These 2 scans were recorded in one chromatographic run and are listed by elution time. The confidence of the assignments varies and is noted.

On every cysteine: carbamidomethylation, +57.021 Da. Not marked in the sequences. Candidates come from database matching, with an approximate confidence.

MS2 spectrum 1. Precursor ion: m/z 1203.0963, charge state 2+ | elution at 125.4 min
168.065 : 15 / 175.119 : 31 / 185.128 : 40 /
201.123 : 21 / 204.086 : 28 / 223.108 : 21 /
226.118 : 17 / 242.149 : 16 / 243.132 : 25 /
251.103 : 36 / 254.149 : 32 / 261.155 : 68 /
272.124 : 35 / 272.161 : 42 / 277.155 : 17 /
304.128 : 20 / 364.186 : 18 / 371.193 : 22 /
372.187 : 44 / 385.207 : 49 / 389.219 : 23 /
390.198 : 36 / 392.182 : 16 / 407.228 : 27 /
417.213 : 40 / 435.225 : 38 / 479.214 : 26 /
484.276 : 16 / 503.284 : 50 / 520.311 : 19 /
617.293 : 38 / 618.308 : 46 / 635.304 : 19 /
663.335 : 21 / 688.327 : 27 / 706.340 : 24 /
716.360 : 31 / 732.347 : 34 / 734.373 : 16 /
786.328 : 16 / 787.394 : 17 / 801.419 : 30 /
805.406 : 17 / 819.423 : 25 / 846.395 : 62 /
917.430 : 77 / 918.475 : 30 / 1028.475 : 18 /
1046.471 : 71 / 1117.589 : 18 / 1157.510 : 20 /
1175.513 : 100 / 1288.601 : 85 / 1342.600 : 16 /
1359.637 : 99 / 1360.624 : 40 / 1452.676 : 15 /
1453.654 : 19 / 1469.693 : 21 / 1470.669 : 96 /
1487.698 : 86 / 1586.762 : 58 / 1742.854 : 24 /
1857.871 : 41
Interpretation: LASYLDK[+27.9949]VQALEEANNDLENK
Confidence: high, 90%
Formula: C103H165N27O39 | Bonds covered: 18 of 20 | Measured neutral mass: 2404.178 Da
Marked peaks:
ion	m/z
y2	261.155
y3	390.198
y4	503.284
y5	618.308
y6	732.347
y7	846.395
y8	917.430
y9	1046.471
y10	1175.513
y11	1288.601
y12	1359.637
y13	1487.698
y14	1586.762
y15	1742.854
y16	1857.871
b2	185.128
b3	272.161
b4	435.225
b6	663.335
b7	819.423
b10	1117.589
y3-H2O	372.187
y10-H2O	1157.510
y12-NH3	1342.600
y13-H2O	1469.693
y13-NH3	1470.669
b3-H2O	254.149
b4-H2O	417.213
b7-H2O	801.419
a4	407.228
int SY-CO	223.108
int LE	243.132
int SY	251.103
int DK[+27.9949]	272.124
int YL	277.155
int SYL	364.186
int DK[+27.9949]V	371.193
int LDK[+27.9949]	385.207
int YLD	392.182
int SYLD	479.214
int LDK[+27.9949]V	484.276

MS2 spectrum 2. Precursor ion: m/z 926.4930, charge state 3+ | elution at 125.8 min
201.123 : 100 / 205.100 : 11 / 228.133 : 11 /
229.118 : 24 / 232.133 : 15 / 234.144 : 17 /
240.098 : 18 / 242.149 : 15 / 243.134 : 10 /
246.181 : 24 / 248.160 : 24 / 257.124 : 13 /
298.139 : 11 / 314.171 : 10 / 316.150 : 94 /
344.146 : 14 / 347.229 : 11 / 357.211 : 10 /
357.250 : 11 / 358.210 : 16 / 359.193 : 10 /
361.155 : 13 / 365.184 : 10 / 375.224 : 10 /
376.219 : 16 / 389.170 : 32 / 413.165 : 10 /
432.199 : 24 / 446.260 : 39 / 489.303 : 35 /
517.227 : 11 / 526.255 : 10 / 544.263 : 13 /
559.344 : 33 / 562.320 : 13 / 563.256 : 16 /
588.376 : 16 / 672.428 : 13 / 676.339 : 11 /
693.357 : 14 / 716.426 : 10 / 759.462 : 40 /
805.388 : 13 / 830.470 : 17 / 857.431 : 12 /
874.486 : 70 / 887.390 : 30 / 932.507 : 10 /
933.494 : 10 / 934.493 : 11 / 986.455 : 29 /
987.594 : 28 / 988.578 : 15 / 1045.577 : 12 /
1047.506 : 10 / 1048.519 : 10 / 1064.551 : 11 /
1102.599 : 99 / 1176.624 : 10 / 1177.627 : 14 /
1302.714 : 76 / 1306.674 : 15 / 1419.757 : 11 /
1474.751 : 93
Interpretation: SEVTDLRRTLQ[+0.9840]GLEIELQSQLSMK at M+2
Confidence: very low, 15%
Alternative assignments: SEVTDLRRTLQGLEIELQSQLSMK at M+3 [very low, 10%]
Either deamidation, or the instrument picked a heavier isotope.
Measured neutral mass: 2776.457 Da (M+2 peak)
Marked peaks, assuming the first:
ion	m/z
y3	365.184
y6	693.357
y8	934.493
y10	1176.624
b3	316.150
b3-H2O	298.139
y10 iso1	1177.627

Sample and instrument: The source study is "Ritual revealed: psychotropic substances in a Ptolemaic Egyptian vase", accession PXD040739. Pulverized pottery (25 mg) extracted with TEAB, 50% acetonitrile and acetonitrile, then C18 desalted; or digested with trypsin on S-Trap after 5% SDS lysis. LC-MS/MS on a Q Exactive Plus. Sample details: material: archaeological vase residue (pulverized pottery); extract: SDS digest with trypsin (S-Trap). Digestion: trypsin. These are HCD spectra acquired on Q Exactive Plus.